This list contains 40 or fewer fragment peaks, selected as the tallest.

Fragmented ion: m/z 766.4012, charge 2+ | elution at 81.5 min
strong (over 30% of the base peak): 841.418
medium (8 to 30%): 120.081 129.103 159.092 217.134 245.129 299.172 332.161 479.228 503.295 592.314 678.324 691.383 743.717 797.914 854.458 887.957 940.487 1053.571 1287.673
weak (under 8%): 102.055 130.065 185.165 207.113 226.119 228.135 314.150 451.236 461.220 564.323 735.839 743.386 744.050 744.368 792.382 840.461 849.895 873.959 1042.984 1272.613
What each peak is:
744.368	y_6
841.418	y_7 +P
940.487	y_8 +V
1053.571	y_9 +L
1287.673	y_11 +SF
245.129	b_2 +PF
332.161	b_3 +S
479.228	b_4 +F
592.314	b_5 +L
691.383	b_6 +V
314.150	b_3-H2O
461.220	b_4-H2O
217.134	a_2
451.236	a_4
564.323	a_5
226.119	PQ internal
102.055	immonium E
120.081	immonium F
Peptide matches:
1. PFSFLVPPQESQR | very strong
Mods: none | Chemical formula: C71H106N18O20 | Mass error: +3.1 ppm | Intensity explained: 57% | Backbone bonds with an ion: 6 of 12 | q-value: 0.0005 | Residues whose order the peaks leave open: P1-F2, P8-R13

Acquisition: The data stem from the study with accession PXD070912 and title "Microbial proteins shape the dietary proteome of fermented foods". Conditions of this sample: material: tempeh; extract: SDS lysate, S-Trap tryptic peptides. The sample was digested using trypsin. Spectra were acquired by HCD fragmentation; the instrument was Orbitrap Exploris 480.